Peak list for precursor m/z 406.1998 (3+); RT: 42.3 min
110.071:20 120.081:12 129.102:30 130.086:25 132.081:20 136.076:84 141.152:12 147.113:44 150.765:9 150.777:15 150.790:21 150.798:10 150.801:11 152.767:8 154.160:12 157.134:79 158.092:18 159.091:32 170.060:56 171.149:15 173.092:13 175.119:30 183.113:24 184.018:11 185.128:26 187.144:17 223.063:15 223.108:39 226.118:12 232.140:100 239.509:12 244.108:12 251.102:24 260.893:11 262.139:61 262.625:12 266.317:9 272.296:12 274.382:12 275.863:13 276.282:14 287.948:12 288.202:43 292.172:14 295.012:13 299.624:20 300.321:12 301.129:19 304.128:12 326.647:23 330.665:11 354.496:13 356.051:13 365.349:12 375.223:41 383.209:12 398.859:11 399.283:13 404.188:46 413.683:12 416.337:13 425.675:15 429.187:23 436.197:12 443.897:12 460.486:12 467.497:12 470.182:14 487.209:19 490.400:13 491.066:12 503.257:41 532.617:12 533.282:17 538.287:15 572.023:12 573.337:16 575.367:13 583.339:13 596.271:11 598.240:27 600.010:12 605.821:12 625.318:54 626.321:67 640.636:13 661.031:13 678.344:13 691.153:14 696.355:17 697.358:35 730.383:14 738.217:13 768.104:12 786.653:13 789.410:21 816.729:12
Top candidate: WYHQVVGDGR - almost certain, 98%
PTMs: none | Chemical formula: C55H77N17O15 | Calculated monoisotopic mass: 1215.5785 Da | Precursor mass error: -0.8 ppm | Backbone bonds with an ion: 5 of 9 | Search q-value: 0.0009 | Protein: Acetyl-coenzyme A synthetase (CHLRE_01g071662v5, A0A2K3E8I5) | Protein's organism: Chlamydomonas reinhardtii | Precursor neutral mass: 1215.578 Da | Stretches of unproven order: W1-H3, Q4-V5, G7-D8
What each peak is:
* 110.071 = imm(H)
* 136.076 = imm(Y)
* 158.092 = y1-NH3
* 159.091 = imm(W)
* 175.119 = y1
* 232.140 = y2
* 244.108 = b3++
* 299.624 = b4-NH3++
* 404.188 = y4
* 429.187 = internal YHQ
* 487.209 = b3
* 503.257 = y5
* 598.240 = b4-NH3
* 730.383 = y7

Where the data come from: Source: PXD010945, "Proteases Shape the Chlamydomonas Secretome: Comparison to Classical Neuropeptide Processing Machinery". The sample originates from Chlamydomonas reinhardtii. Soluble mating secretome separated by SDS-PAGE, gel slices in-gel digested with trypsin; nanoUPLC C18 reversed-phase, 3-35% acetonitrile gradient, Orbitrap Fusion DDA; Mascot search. Conditions of this sample: material: soluble secretome of mating gametes; extract: SDS-PAGE gel slice, tryptic digest. Protein cleavage by trypsin. Note that the instrument was Orbitrap Fusion.